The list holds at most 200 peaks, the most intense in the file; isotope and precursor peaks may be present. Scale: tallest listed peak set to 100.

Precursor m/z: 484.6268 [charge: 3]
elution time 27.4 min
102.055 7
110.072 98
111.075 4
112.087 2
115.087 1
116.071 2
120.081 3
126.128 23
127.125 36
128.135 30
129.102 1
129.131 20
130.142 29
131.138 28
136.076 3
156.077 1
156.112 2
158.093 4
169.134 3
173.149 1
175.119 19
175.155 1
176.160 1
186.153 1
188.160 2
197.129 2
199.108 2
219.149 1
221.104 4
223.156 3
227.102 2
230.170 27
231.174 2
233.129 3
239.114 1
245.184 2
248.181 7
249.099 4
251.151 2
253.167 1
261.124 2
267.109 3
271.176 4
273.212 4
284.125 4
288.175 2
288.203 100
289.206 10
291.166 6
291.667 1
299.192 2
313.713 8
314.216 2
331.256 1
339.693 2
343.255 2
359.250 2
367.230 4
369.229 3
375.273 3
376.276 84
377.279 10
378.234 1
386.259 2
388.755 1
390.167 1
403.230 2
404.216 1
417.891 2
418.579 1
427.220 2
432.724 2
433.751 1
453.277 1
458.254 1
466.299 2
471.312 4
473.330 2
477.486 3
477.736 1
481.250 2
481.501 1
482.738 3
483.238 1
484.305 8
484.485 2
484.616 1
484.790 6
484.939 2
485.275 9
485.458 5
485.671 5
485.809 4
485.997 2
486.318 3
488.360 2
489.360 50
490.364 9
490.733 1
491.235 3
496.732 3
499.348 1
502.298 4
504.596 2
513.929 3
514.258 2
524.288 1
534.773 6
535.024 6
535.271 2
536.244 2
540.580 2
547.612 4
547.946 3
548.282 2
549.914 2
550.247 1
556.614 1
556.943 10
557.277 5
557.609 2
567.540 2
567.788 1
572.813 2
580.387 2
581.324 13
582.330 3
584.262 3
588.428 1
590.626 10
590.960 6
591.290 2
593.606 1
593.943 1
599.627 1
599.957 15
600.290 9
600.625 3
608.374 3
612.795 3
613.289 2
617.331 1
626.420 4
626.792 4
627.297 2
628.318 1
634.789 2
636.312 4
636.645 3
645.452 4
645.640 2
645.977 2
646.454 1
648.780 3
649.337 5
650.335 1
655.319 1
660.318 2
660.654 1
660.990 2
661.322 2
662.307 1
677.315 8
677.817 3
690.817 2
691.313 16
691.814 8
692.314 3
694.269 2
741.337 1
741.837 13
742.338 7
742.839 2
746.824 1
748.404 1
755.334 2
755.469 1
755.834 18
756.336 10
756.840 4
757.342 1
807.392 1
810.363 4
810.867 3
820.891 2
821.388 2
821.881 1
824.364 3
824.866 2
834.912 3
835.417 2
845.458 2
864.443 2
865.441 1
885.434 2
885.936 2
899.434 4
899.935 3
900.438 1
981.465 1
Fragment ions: {"376.276": "y1", "489.360": "y2", "245.184": "y2 2+", "588.428": "y3", "645.452": "y4", "367.230": "b1", "466.299": "b2", "581.324": "b3", "291.166": "b3 2+", "339.693": "b4 2+", "404.216": "b5 2+", "864.443": "b6", "432.724": "b6 2+", "359.250": "y1-NH3", "284.125": "internal PEG", "102.055": "imm E", "110.072": "imm H", "230.170": "whole tag", "126.128": "reporter ion", "127.125": "reporter ion", "128.135": "reporter ion", "129.131": "reporter ion", "130.142": "reporter ion", "131.138": "reporter ion", "111.075": "imm H isotope", "231.174": "whole tag isotope", "291.667": "b3 2+ isotope", "377.279": "y1 isotope", "490.364": "y2 isotope", "582.330": "b3 isotope", "646.454": "y4 isotope", "865.441": "b6 isotope"}
Candidates:
#1 [TMT6plex]-HVDPEGVIK[TMT6plex]	high, 99%
PTMs: a TMT 6/10/11-plex tag on the N-terminus and a TMT 6/10/11-plex tag on K9
Monoisotopic mass: 1450.8550 Da
Error: +2.5 ppm
Bonds covered: 8 of 8
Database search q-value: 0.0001
Protein: Holocarboxylase synthetase (Hlcs, D4AA38)
Observed mass: 1450.859 Da
Order not shown by the fragments: none

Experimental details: Sample origin: Rattus norvegicus. The protease here was trypsin. Fragment spectra were generated by HCD and measured on Q Exactive HF.